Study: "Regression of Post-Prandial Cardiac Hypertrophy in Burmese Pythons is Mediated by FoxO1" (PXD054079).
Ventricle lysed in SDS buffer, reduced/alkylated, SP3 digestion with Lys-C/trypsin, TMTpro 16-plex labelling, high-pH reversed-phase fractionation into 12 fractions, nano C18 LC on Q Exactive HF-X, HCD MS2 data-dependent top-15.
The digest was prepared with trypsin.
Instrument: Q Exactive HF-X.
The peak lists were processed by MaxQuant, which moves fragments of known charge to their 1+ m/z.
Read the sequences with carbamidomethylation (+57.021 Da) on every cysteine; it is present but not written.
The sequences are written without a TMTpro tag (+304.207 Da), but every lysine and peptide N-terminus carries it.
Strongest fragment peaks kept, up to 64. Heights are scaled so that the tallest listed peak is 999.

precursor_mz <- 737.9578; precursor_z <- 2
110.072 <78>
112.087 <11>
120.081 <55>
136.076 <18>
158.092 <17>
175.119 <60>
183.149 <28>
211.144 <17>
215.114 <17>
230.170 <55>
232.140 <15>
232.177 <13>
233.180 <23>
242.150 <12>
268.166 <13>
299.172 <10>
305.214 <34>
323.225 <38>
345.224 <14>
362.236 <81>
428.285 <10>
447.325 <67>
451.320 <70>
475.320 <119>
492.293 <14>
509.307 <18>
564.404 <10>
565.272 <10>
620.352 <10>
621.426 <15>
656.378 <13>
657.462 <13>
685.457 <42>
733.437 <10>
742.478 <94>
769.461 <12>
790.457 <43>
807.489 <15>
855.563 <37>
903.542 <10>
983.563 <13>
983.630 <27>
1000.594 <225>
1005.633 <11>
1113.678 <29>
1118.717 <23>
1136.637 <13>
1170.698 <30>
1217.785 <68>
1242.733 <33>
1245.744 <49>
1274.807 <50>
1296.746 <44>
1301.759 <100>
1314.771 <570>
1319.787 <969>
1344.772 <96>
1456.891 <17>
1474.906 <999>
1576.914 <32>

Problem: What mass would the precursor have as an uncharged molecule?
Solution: By the relation M = (m/z − 1.00728) × 2, M is 1473.901 Da.

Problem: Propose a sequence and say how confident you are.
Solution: GLPIGLQFIGR (99%)

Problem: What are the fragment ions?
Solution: 1474.906: p | 1000.594: y9 | 475.320: b2 | 742.478: b5 | 362.236: b1 | 447.325: a2 | 175.119: y1 | 120.081: imm. F | 790.457: y7 | 685.457: b4 | 855.563: b6 | 305.214: cleaved tag | 1113.678: y10 | 983.630: b7 | 509.307: int. PIGLQ | 158.092: y1-NH3 | 215.114: y2-NH3 | 232.140: y2 | 345.224: y3 | 492.293: y4 | 657.462: a4 | 983.563: y9-NH3 | 656.378: int. PIGLQF | 268.166: int. PIG | 112.087: imm. R-NH3 | 733.437: y6 | 299.172: int. GLQ | 903.542: y8 | 620.352: y5

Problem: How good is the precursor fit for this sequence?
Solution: The theoretical m/z is 737.9569, which gives an error of +1.2 ppm.

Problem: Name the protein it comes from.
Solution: Glutamyl-tRNA(Gln) amidotransferase subunit A, mitochondrial (QRSL1, A0A9F2MYK7), residues 473 to 483.